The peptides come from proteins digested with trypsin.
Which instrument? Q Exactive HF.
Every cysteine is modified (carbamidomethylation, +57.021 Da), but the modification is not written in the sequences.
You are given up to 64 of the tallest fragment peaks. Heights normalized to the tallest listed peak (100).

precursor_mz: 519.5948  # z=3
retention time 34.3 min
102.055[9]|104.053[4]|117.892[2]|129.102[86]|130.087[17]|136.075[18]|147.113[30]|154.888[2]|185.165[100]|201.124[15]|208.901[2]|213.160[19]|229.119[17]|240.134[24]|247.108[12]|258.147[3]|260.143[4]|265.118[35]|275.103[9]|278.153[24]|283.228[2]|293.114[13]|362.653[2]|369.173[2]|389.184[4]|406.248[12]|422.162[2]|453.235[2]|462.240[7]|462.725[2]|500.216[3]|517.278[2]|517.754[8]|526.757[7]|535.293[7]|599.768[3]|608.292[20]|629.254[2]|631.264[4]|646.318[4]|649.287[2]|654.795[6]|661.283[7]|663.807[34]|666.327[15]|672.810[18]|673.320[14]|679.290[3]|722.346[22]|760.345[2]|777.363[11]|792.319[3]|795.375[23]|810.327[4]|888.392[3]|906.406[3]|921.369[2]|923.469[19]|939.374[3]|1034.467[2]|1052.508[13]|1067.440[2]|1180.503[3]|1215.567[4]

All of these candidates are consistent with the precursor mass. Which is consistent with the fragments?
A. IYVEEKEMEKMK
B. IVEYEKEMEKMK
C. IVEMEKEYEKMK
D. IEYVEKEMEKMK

Answer: B
How many b and y ions match? 11 for A, 15 for B, 9 for C and 11 for D.

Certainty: 99%
Ions assigned: a2 at 185.165 | y1-H2O at 129.102 | int EY-CO at 265.118 | y10-H2O++ at 663.807 | y1 at 147.113 | y2 at 278.153 | y6 at 795.375 | y11++ at 722.346 | y9++ at 608.292 | b2 at 213.160 | y7 at 923.469 | y10++ at 672.810 | immonium Y at 136.075 | y1-NH3 at 130.087 | int VE at 229.119 | y5 at 666.327 | int VE-CO at 201.124 | int EY at 293.114 | y8 at 1052.508 | y3 at 406.248 | y6-H2O at 777.363 | immonium E at 102.055 | int EY-H2O at 275.103 | y8-H2O++ at 517.754 | y7++ at 462.240 | y4 at 535.293 | y8++ at 526.757 | y6-H2O++ at 389.184 | y9 at 1215.567 | y2-H2O at 260.143 | immonium M at 104.053 | y4-H2O at 517.278 | y7-H2O++ at 453.235